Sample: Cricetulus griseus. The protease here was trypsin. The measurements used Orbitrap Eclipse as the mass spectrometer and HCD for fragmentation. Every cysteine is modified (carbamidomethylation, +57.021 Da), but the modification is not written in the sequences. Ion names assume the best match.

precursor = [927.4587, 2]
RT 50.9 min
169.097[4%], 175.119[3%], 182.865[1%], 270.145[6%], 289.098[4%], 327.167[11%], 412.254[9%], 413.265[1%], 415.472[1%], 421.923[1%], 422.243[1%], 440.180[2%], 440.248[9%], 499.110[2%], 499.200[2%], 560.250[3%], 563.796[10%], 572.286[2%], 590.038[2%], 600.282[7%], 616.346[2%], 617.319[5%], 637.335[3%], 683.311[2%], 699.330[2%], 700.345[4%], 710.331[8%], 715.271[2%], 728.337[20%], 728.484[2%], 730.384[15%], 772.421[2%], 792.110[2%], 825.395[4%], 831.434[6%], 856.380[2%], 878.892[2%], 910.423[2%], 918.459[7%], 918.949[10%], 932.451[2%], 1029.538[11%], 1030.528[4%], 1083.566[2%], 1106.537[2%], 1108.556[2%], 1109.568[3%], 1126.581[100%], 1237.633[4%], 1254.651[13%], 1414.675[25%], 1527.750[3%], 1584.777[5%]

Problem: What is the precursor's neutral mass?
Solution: Mass (neutral) 1852.903 Da, computed as (m/z − 1.00728) × 2.

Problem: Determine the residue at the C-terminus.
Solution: Arginine, symbol R.

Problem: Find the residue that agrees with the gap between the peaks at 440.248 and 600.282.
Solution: The observed gap, 160.034, agrees with the residue mass of cysteine (C) with carbamidomethylation, 160.031.

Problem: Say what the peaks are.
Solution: 175.119 = y1, 730.384 = y7, 831.434 = y8, 1029.538 = y10, 1126.581 = y11, 563.796 = y11²⁺, 1254.651 = y12, 1414.675 = y13, 1527.750 = y14, 1584.777 = y15, 169.097 = b2, 270.145 = b3, 327.167 = b4, 440.248 = b5, 600.282 = b6, 728.337 = b7, 825.395 = b8, 1109.568 = y11-NH3, 699.330 = y13-NH3²⁺, 422.243 = b5-H2O, 710.331 = b7-H2O, 1106.537 = b11-H2O, 412.254 = a5, 572.286 = a6, 700.345 = a7, 918.459 = precursor-H2O²⁺, 918.949 = precursor-NH3²⁺, 289.098 = internal CQ

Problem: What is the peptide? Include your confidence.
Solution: PATGICQPPTTPTGQATR, probability 0.99

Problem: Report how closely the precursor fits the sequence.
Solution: From the calculated m/z, 927.4623, an error of -3.9 ppm follows.

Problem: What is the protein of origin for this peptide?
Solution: LOW QUALITY PROTEIN: la-related protein 1 isoform X2 (Larp1, A0A8C2MEK4), residues 1038 to 1055.

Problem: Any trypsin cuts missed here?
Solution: Count: 0.